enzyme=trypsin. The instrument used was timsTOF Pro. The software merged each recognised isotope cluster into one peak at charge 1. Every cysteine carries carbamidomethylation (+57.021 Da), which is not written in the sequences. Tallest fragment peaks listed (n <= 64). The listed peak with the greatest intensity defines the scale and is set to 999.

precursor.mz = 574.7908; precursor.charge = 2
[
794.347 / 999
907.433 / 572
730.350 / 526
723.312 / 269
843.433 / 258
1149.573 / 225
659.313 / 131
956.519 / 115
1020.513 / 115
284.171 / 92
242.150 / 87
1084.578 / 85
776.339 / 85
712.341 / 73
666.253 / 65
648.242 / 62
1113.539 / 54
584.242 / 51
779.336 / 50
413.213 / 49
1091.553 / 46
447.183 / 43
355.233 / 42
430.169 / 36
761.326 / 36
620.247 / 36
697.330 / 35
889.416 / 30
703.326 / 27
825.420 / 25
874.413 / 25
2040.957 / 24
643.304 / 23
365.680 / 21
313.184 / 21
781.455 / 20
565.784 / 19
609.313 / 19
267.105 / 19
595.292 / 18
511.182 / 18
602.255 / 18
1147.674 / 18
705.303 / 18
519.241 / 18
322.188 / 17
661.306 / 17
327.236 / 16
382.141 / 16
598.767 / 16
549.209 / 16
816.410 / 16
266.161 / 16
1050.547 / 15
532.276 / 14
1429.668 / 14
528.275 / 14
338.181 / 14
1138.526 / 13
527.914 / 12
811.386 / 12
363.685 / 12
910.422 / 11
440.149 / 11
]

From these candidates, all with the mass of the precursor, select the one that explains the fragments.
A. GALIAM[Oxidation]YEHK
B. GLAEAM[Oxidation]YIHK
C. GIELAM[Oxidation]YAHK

A
Matched b and y ions stand at 9 for A, 4 for B and 2 for C.

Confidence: firm, 99%
Peak labels: b3+ = 242.150, y2-H2O+ = 266.161, y2+ = 284.171, a4+ = 327.236, b4+ = 355.233, AM[Oxidation]Y internal = 382.141, y3+ = 413.213, YEH internal = 430.169, M[Oxidation]YE internal = 440.149, AM[Oxidation]YE internal = 511.182, p-H2O++ = 565.784, y5-CH4SO+ = 659.313, y5-H2O+ = 705.303, y5+ = 723.312, y6-CH4SO+ = 730.350, y6-H2O+ = 776.339, y6+ = 794.347, y7-CH4SO+ = 843.433, y7-H2O+ = 889.416, y7+ = 907.433, y8-CH4SO+ = 956.519, y8+ = 1020.513, y9+ = 1091.553